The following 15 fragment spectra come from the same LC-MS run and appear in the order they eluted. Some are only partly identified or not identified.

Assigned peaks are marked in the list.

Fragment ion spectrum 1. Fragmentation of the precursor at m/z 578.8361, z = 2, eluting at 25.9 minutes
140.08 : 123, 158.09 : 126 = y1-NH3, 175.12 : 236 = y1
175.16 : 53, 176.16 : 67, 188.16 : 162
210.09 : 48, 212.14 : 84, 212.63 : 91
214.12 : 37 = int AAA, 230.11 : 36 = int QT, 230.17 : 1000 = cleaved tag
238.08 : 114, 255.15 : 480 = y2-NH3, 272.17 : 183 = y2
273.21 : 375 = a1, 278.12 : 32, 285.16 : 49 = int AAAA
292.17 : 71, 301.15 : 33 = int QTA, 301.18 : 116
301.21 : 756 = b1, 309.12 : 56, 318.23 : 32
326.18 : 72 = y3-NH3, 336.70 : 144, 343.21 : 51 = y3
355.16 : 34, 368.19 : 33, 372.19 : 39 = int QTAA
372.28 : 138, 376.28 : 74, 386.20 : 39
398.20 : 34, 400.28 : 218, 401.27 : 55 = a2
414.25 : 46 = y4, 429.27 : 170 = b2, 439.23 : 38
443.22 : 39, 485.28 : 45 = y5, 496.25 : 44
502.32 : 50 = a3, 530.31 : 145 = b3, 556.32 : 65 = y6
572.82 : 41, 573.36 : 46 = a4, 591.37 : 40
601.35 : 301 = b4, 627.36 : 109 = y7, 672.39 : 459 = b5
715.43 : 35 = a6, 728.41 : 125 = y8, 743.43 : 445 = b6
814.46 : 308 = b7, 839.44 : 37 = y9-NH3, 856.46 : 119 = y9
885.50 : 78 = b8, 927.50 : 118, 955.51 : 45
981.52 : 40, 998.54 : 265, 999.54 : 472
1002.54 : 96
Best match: (+229.16)-AQTAAAAAPR, 99%
Modifications: a TMT 6/10/11-plex tag on the N-terminus | Bonds covered: 9 of 9 | Precursor neutral mass: 1155.658 Da

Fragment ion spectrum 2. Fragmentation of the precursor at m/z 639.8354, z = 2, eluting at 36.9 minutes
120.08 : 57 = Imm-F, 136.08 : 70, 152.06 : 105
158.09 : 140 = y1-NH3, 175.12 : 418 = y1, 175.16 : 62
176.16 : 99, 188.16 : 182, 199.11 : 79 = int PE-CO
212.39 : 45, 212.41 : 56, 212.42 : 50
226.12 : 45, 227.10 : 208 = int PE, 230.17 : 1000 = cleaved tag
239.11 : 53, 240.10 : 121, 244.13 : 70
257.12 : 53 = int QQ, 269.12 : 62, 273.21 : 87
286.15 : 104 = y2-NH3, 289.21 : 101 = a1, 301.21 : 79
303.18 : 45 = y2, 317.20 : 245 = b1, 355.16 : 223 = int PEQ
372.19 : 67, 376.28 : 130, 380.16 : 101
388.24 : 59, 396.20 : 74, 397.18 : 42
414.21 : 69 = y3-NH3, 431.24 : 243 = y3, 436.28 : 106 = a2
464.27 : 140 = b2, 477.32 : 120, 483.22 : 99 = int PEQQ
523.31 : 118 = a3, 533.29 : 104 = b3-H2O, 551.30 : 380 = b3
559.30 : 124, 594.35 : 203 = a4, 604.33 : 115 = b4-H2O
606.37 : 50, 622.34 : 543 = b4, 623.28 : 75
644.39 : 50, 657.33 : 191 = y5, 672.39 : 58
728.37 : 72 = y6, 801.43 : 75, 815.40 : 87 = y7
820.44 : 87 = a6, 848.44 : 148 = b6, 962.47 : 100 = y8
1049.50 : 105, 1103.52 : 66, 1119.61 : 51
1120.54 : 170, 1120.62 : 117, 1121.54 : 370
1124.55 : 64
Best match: (+229.16)-SFSAPEQQR, 99%
Modifications: a TMT 6/10/11-plex tag on the N-terminus | Bonds covered: 7 of 8 | Precursor neutral mass: 1277.656 Da

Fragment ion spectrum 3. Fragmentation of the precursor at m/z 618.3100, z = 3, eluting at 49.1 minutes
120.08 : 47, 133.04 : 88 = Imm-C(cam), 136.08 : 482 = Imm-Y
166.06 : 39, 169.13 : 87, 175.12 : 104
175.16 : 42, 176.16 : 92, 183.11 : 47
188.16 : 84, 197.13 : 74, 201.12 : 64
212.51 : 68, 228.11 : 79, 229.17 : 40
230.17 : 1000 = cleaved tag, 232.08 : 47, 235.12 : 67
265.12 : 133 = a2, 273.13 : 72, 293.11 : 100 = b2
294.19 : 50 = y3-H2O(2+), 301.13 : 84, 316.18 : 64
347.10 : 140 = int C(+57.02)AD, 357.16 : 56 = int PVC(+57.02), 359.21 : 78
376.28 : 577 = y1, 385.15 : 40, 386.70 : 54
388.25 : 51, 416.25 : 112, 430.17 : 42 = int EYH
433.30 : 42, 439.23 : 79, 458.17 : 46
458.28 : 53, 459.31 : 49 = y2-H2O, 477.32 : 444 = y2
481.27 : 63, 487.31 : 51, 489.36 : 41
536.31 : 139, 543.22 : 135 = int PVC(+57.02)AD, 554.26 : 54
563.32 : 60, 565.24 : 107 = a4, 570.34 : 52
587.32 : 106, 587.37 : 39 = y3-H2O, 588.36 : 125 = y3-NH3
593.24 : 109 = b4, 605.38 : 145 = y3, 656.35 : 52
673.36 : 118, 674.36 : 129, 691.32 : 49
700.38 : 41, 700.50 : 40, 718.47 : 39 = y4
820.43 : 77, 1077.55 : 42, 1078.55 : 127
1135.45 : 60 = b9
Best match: YEYHPVC(+57.02)ADLQTK(+229.16), 99%
Modifications: carbamidomethylation on C7 and a TMT 6/10/11-plex tag on K13 | Bonds covered: 6 of 12 | Precursor neutral mass: 1851.908 Da

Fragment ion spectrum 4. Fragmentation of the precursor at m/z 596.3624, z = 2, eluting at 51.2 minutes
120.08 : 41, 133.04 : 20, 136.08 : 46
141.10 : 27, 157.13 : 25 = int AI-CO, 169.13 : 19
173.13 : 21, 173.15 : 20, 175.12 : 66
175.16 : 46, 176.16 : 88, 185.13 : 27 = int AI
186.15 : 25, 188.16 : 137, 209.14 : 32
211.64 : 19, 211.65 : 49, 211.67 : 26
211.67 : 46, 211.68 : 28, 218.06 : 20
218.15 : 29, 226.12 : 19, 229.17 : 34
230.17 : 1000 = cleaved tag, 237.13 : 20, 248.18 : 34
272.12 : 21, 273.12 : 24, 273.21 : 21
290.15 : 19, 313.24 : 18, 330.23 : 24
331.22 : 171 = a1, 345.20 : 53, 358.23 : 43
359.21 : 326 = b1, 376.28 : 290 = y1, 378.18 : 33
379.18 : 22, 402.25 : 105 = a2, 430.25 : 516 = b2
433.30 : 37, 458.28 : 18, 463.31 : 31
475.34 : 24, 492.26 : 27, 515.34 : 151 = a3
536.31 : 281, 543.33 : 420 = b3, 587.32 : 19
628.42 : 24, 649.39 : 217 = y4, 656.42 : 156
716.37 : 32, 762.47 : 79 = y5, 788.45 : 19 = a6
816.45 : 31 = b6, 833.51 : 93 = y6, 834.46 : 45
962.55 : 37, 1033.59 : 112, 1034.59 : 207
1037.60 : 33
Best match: (+229.16)-EAIAAMK(+229.16), 75%; something else, 25%
Precursor neutral mass: 1190.710 Da

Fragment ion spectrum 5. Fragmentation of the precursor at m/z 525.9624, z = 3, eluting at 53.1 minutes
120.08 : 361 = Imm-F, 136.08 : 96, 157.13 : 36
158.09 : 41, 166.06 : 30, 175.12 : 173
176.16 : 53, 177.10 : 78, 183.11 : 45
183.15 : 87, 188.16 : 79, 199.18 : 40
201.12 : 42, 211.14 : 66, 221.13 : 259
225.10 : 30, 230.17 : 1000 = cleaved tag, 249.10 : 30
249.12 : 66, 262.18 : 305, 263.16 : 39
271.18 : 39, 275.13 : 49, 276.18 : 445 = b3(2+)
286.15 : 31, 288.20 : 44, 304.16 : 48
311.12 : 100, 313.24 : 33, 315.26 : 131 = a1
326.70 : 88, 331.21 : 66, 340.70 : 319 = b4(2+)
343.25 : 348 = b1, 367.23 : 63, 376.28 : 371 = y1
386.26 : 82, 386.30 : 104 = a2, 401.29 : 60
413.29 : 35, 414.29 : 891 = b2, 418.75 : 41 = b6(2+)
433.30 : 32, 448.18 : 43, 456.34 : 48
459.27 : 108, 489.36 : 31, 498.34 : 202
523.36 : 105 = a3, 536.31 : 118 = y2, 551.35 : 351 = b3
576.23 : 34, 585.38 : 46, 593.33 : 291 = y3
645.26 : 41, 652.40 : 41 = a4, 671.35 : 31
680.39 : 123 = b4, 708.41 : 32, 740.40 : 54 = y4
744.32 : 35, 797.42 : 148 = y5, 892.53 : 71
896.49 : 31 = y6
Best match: (+229.16)-LAHEVGFGC(+57.02)K(+229.16), 99%
Modifications: a TMT 6/10/11-plex tag on the N-terminus, carbamidomethylation on C9 and a TMT 6/10/11-plex tag on K10 | Bonds covered: 9 of 9 | Precursor neutral mass: 1574.865 Da

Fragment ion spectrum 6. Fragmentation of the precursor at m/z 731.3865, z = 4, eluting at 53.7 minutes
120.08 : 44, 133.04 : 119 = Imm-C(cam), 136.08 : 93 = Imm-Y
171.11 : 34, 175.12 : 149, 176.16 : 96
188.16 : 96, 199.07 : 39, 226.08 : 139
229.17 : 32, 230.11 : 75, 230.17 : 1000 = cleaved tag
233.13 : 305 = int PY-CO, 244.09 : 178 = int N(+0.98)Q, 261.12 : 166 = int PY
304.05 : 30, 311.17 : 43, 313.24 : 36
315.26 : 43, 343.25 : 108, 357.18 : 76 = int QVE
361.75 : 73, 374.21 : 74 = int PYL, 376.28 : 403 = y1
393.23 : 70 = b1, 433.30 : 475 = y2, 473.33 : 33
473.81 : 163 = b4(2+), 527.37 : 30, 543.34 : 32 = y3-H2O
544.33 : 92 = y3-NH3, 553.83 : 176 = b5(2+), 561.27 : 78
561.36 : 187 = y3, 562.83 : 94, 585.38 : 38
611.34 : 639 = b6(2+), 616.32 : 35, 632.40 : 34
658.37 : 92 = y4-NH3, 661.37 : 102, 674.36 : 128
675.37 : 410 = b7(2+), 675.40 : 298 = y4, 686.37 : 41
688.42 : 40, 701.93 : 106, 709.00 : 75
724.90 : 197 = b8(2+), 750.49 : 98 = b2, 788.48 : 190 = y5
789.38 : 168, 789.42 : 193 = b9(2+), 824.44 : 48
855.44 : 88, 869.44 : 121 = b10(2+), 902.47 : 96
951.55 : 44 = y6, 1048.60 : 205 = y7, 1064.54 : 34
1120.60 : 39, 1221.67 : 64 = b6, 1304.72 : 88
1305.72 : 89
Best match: (+229.16)-YK(+229.16)PVC(+57.02)N(+0.98)QVEC(+57.02)HPYLNQGK(+229.16), 99%
Modifications: a TMT 6/10/11-plex tag on the N-terminus, a TMT 6/10/11-plex tag on K2, carbamidomethylation on C5, deamidation on N6, carbamidomethylation on C10 and a TMT 6/10/11-plex tag on K18 | Bonds covered: 16 of 17 | Precursor neutral mass: 2921.517 Da

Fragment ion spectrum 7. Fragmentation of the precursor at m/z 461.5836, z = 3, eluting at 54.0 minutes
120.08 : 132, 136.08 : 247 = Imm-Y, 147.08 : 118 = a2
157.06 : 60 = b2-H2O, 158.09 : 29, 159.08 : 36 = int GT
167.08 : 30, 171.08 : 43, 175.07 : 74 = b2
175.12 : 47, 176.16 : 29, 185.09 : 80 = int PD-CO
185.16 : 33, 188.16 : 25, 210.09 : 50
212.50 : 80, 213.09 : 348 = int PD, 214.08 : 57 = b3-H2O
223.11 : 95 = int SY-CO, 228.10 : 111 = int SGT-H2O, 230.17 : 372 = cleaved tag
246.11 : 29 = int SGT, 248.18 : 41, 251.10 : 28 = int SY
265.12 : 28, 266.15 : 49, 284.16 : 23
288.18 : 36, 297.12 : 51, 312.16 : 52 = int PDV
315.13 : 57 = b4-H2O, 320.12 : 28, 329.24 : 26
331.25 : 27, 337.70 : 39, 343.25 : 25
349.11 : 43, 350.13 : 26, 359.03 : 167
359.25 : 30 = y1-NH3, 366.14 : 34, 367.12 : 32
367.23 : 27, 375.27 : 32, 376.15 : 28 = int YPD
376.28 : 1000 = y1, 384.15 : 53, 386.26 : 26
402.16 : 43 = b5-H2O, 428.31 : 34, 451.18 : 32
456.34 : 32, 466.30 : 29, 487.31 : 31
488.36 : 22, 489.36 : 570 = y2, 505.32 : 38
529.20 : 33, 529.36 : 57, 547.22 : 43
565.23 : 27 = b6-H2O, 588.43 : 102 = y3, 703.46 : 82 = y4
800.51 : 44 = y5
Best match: SSGTSYPDVLK(+229.16), 99%
Modifications: a TMT 6/10/11-plex tag on K11 | Bonds covered: 6 of 10 | Precursor neutral mass: 1381.729 Da

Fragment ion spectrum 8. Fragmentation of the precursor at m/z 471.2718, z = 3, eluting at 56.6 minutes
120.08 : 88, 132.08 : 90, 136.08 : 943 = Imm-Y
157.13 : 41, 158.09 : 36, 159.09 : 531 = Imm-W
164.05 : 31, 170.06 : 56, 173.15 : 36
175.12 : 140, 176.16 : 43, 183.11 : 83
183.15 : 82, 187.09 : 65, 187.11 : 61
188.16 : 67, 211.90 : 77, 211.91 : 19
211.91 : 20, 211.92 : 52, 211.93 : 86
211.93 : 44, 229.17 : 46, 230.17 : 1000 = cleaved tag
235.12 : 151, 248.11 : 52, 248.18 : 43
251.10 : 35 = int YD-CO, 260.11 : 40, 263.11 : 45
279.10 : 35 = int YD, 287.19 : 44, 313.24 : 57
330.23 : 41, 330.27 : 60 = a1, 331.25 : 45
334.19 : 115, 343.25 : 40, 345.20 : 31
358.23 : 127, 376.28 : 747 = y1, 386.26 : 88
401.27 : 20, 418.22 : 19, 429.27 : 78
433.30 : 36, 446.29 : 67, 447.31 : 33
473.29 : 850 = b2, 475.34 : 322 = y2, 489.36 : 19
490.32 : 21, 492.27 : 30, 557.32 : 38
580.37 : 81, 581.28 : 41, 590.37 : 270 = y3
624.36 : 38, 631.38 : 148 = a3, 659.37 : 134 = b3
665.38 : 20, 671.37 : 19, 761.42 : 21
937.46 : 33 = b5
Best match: K(+229.16)DWYDVK(+229.16), 70%; something else, 30%
Precursor neutral mass: 1410.794 Da

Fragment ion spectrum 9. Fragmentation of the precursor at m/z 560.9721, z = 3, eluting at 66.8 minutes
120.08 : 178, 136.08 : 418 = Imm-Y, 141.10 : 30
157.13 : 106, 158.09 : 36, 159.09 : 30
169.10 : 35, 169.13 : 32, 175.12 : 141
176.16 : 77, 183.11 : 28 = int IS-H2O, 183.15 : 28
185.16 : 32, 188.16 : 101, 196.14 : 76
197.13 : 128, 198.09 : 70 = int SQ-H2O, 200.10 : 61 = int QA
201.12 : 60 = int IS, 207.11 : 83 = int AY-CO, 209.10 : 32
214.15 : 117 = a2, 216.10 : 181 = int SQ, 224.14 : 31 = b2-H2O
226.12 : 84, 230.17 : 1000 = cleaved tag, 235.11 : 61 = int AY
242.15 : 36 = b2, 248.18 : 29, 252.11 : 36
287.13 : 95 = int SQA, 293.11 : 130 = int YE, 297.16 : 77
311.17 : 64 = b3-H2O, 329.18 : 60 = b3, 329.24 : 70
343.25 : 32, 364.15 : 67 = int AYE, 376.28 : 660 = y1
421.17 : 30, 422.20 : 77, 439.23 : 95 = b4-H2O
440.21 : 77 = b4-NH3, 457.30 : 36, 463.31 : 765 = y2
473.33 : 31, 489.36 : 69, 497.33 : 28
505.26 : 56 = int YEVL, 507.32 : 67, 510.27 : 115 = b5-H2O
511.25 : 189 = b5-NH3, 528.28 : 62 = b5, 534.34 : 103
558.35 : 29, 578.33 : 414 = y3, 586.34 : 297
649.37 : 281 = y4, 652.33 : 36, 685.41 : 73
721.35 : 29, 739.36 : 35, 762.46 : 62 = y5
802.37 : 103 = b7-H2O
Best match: QISQAYEVLADSK(+229.16), 99%
Modifications: a TMT 6/10/11-plex tag on K13 | Bonds covered: 8 of 12 | Precursor neutral mass: 1679.894 Da

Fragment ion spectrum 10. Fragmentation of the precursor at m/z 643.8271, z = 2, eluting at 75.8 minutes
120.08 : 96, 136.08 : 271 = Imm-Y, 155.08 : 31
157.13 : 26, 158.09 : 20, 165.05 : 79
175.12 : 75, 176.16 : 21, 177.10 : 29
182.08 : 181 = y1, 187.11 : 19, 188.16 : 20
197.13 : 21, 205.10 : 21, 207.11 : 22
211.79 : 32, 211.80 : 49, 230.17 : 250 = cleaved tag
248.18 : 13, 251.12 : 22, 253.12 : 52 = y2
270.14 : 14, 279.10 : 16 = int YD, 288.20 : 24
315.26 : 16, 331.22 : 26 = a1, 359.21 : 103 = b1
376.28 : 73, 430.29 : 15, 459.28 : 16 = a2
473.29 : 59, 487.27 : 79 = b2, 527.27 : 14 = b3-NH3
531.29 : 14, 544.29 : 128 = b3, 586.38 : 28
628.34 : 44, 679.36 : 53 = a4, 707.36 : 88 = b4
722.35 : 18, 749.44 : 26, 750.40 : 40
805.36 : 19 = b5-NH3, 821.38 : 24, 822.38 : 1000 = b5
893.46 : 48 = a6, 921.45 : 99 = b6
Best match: (+229.16)-EQGYDVIAY, 99%
Modifications: a TMT 6/10/11-plex tag on the N-terminus | Bonds covered: 8 of 8 | Precursor neutral mass: 1285.640 Da

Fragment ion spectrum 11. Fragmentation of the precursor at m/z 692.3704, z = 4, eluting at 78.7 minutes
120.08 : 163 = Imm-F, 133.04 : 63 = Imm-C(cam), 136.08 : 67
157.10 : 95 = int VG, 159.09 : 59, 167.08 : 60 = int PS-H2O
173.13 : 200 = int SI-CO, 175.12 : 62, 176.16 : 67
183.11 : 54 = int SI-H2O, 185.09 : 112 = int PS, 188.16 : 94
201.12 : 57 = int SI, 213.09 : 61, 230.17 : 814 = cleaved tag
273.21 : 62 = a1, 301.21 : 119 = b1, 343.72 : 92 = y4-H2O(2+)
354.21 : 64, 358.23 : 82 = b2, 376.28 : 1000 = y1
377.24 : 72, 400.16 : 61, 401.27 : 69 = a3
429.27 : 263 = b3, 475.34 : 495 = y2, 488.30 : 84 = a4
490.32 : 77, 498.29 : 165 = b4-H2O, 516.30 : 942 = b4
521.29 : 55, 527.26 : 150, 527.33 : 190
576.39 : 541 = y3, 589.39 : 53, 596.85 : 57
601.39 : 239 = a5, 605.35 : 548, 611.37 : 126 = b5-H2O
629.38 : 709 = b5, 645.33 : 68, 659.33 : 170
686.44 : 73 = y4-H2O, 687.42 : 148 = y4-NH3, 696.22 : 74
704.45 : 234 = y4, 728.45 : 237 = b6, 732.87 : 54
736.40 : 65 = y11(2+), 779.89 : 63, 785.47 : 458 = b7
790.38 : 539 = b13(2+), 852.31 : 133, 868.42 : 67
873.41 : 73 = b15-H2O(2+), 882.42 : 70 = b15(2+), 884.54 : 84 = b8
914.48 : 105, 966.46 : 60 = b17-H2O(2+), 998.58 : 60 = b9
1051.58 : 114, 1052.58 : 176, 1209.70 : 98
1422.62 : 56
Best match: (+229.16)-AGASIVGVNC(+57.02)HFDPSVSLQTVK(+229.16) with a sodium ion in place of a proton (+21.982 Da) (unlocalised), 90%
Precursor neutral mass: 2765.452 Da

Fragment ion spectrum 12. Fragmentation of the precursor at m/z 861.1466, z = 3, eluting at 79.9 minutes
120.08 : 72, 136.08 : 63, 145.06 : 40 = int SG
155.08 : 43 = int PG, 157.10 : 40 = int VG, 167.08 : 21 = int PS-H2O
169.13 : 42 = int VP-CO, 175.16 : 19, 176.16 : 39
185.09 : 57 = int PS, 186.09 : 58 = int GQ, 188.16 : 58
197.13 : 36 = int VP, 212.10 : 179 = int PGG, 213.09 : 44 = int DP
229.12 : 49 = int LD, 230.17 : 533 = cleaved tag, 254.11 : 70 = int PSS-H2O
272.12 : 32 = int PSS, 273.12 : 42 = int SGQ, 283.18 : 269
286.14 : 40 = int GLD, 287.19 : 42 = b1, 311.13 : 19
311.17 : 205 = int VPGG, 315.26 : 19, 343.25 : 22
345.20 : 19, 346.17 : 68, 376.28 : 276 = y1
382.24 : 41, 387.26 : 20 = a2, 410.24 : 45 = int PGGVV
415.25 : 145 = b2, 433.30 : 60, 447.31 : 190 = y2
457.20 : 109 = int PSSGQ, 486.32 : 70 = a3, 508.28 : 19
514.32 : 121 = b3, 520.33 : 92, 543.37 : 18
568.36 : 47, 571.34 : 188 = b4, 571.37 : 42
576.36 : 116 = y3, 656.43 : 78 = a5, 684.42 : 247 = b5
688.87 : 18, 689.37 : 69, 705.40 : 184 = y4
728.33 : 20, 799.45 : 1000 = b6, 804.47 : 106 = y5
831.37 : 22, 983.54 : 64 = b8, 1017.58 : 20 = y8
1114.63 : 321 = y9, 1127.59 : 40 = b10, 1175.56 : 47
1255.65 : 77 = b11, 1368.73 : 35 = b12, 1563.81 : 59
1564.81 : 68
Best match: (+229.16)-GQVGLDPSSGQLVPGGVVEEAK(+229.16), 99%
Modifications: a TMT 6/10/11-plex tag on the N-terminus and a TMT 6/10/11-plex tag on K22 | Bonds covered: 17 of 21 | Precursor neutral mass: 2580.418 Da

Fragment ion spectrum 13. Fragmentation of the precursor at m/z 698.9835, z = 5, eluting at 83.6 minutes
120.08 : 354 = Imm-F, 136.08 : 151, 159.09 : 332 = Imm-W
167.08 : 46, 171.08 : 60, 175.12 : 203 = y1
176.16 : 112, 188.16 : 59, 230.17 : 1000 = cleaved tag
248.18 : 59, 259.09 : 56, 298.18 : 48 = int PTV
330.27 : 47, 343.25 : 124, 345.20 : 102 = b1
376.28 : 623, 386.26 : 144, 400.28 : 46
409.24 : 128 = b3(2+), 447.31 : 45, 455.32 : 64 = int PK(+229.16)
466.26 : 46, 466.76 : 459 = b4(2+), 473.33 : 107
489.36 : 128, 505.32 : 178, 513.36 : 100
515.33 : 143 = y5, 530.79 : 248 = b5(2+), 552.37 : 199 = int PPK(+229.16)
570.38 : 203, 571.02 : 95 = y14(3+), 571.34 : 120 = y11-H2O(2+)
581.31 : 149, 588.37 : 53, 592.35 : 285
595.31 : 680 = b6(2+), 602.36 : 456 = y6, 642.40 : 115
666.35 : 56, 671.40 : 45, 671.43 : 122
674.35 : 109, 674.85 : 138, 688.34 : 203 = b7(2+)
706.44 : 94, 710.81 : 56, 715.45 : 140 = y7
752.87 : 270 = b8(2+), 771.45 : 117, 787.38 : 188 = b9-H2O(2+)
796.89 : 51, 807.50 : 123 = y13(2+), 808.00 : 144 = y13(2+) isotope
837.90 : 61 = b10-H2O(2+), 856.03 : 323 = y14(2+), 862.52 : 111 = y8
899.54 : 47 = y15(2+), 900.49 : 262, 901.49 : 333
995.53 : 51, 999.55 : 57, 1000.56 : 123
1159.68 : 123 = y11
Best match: (+229.16)-DK(+229.16)DDQEWESTSPPK(+229.16)PTVFISGVIAR as its M+1 isotope, 99%
Modifications: a TMT 6/10/11-plex tag on the N-terminus, a TMT 6/10/11-plex tag on K2 and a TMT 6/10/11-plex tag on K14 | Bonds covered: 16 of 24 | Precursor neutral mass: 3489.881 Da (M+1 peak)

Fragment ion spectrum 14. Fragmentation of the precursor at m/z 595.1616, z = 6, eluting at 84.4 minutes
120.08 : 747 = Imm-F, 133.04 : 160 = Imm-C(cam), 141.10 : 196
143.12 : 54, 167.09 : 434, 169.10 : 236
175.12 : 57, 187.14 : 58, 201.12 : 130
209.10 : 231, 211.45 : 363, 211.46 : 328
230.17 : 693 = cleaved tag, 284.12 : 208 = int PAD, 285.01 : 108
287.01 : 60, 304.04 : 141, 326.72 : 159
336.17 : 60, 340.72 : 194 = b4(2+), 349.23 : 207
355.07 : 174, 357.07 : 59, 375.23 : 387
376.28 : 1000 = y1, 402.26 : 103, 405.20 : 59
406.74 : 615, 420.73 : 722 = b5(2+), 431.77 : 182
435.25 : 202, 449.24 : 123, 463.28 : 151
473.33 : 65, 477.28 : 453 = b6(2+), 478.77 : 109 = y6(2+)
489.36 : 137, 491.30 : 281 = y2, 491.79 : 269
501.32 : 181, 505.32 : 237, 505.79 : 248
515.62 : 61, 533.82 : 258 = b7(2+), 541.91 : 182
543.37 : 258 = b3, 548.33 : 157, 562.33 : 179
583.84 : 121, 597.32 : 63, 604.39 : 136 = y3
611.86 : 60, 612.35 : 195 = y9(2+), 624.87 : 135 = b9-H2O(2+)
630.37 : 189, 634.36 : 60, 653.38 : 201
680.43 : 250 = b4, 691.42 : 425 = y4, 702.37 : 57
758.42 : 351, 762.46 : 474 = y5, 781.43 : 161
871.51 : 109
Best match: (+229.16)-LLSHC(+57.02)LLVTLASHHPADFTPAVH(+57.02)ASLDK(+229.16), 20%; (+229.16)-LLSHC(+57.02)LLVTLASH(+57.02)HPADFTPAVHASLDK(+229.16), 5%; (+229.16)-LLSHC(+57.02)LLVTLASHH(+57.02)PADFTPAVHASLDK(+229.16), 5%; something else, 70%
The fragments leave the site open.
Precursor neutral mass: 3564.926 Da

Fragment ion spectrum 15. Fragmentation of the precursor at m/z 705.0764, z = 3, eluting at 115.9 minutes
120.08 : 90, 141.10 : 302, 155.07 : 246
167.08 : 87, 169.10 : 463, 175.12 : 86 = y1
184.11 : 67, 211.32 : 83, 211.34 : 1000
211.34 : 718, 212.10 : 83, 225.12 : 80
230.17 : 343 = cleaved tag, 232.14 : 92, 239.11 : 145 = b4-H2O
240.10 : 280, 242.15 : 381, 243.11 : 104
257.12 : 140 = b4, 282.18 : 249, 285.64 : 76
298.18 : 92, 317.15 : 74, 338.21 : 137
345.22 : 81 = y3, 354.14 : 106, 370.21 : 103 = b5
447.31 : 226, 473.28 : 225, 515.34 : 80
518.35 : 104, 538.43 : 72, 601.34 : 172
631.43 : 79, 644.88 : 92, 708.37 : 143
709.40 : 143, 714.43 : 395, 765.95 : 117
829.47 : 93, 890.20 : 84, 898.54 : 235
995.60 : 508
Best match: GAAGIPGGK(+229.16)GEK(+229.16)GETGLR, 80%; something else, 20%
Precursor neutral mass: 2112.207 Da

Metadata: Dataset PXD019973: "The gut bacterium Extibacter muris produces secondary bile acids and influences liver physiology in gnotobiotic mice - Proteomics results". Source organism: Mus musculus. Conditions of this sample: material: liver. The digestion used trypsin. Acquisition instrument: Q Exactive HF.